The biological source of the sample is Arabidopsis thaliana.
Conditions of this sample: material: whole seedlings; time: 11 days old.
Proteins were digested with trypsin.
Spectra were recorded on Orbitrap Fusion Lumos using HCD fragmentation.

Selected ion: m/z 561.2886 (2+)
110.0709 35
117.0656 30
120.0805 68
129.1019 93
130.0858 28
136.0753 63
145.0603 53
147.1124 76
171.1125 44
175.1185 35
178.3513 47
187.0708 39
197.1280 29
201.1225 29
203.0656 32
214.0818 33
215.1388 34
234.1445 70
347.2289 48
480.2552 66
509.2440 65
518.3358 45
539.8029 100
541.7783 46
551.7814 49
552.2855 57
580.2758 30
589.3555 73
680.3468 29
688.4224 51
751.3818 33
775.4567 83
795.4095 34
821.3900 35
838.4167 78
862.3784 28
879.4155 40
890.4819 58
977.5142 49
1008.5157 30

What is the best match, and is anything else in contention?
GSSDSVELLSK
Confidence in the match: firm, 99%

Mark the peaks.
129.1019 y1-H2O, 775.4567 y7, 147.1124 y1, 589.3555 y5, 234.1445 y2, 480.2552 y9-H2O++, 890.4819 y8, 552.2855 prec-H2O++, 145.0603 b2, 688.4224 y6, 977.5142 y9, 347.2289 y3, 214.0818 b3-H2O, 117.0656 a2, 130.0858 y1-NH3

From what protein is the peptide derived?
Uncharacterized protein (C24_LOCUS8676, A0A5S9X107), residues 102 to 112; it is shared, with other genes numbering 5.